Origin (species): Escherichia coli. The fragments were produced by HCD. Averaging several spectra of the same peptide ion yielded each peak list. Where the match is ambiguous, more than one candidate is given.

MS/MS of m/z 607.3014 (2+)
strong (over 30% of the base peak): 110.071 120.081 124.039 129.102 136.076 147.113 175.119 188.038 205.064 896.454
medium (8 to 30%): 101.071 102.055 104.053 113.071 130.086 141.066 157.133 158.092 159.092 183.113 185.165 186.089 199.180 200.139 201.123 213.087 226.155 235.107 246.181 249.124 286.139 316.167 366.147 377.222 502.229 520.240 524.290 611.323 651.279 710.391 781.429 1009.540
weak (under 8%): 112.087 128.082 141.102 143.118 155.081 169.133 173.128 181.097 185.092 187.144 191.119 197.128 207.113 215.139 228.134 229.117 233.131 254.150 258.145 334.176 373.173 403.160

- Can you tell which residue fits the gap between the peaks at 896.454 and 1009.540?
  gap=113.086; residue=leucine or isoleucine (L/I); residue mass=113.084

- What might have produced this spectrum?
  GM[+15.9949]IN[+0.9840]AVSFMVK
Certainty: firm
Other possibilities: none

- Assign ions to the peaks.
  104.053,immonium M
120.081,immonium F
129.102,y1-H2O+
130.086,y1-NH3+
141.066,b2-CH4SO+
147.113,y1+
205.064,b2+
246.181,y2+
254.150,b3-CH4SO+
258.145,internal AVS
286.139,internal N[+0.9840]AV
316.167,internal VSF-H2O
334.176,internal VSF
366.147,internal SFM
373.173,internal N[+0.9840]AVS
377.222,y3+
524.290,y4+
611.323,y5+
710.391,y6+
781.429,y7+
896.454,y8+
1009.540,y9+

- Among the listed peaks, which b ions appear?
  b2.